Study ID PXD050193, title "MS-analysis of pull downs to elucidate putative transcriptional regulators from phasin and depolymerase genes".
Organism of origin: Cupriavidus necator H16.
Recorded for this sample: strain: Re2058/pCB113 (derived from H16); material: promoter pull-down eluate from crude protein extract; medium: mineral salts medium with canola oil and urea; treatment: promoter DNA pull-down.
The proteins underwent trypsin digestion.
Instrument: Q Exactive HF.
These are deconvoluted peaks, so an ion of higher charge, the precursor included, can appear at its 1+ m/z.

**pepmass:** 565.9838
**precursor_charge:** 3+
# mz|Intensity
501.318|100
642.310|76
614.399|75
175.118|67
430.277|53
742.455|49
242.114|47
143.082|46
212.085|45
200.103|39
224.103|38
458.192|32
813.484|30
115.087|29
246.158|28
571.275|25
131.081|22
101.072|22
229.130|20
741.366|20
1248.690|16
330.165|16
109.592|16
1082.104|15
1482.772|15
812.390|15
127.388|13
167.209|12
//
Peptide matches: {"[+42.0106]-AQSELAVAAAQLAAIAR": "85%"}
Explained intensity: 83%; Bond coverage: 12 of 16; Protein: ATP synthase epsilon chain (atpC, Q0K5M8); Location: 117-133; Species: Cupriavidus necator; Observed mass: 1694.930 Da
Matched peaks: 175.12 [y1+] | 246.16 [y2+] | 430.28 [y4+] | 501.32 [y5+] | 614.40 [y6+] | 742.46 [y7+] | 813.48 [y8+] | 242.11 [b2+] | 458.19 [b4+] | 571.28 [b5+] | 642.31 [b6+] | 741.37 [b7+] | 229.13 [y2-NH3+] | 224.10 [b2-H2O+] | 115.09 [int. AA-CO] | 143.08 [int. AA] | 200.10 [int. AQ] | 330.17 [int. SEL] | 101.07 [imm. Q]